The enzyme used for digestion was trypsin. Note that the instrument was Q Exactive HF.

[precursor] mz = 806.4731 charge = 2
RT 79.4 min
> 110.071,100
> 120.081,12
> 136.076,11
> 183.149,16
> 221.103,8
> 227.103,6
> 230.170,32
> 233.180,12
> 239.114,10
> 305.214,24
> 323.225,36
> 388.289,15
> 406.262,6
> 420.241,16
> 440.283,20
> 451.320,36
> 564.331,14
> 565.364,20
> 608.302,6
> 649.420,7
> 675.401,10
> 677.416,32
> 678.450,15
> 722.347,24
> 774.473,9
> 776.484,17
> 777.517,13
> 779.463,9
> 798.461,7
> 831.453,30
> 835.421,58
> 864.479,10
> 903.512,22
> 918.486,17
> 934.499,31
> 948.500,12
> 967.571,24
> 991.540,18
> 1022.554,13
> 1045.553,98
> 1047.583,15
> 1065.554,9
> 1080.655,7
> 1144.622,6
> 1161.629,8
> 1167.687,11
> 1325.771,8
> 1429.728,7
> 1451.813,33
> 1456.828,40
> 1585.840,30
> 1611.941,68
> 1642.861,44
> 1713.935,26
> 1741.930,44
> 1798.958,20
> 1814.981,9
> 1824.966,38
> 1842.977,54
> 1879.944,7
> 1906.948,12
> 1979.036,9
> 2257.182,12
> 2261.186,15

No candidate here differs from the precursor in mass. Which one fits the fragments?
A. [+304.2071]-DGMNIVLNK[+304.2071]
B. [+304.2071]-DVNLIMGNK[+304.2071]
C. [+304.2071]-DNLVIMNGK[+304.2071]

Choice A ([+304.2071]-DGMNIVLNK[+304.2071]). b and y ions that find a matching peak: 10 for A, 5 for B and 3 for C.

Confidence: very strong, 99%
Annotated peaks: {"y1": 451.32, "y2": 565.36, "y3": 678.45, "y4": 777.52, "b1": 420.24, "b3": 608.30, "b4": 722.35, "b6": 934.50, "b7": 1047.58, "b8": 1161.63, "prec": 1611.94, "whole tag": 305.21}